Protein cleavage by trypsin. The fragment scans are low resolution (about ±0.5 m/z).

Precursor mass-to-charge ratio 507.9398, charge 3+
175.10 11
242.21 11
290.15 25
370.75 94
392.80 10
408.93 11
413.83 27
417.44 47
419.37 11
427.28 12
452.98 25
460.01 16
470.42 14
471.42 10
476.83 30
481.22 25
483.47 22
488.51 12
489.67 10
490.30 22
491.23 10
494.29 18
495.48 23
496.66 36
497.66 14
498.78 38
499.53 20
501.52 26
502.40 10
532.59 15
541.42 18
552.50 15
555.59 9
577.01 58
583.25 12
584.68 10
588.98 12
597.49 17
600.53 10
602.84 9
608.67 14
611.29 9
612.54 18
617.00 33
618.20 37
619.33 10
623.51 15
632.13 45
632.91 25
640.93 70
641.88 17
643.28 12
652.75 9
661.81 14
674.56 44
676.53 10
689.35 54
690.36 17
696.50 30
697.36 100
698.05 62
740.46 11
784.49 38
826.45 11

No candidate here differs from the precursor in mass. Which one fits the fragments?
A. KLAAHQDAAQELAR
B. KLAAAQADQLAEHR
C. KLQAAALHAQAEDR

KLQAAALHAQAEDR (C). b and y ions with a match: 7 for A, 8 for B and 21 for C.

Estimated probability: 99%
Peak labels: y1 (175.10), b2 (242.21), y2 (290.15), y7^2+ (413.83), b8^2+ (417.44), b9^2+ (452.98), y8^2+ (470.42), y4 (490.30), b5-18 (494.29), y10^2+ (541.42), b11^2+ (552.50), y11^2+ (577.01), b12^2+ (617.00), y5 (618.20), y5 isotope (619.33), y12^2+ (640.93), b13^2+ (674.56), y6 (689.35), y6 isotope (690.36), b7 (696.50), y13^2+ (697.36), y7 (826.45)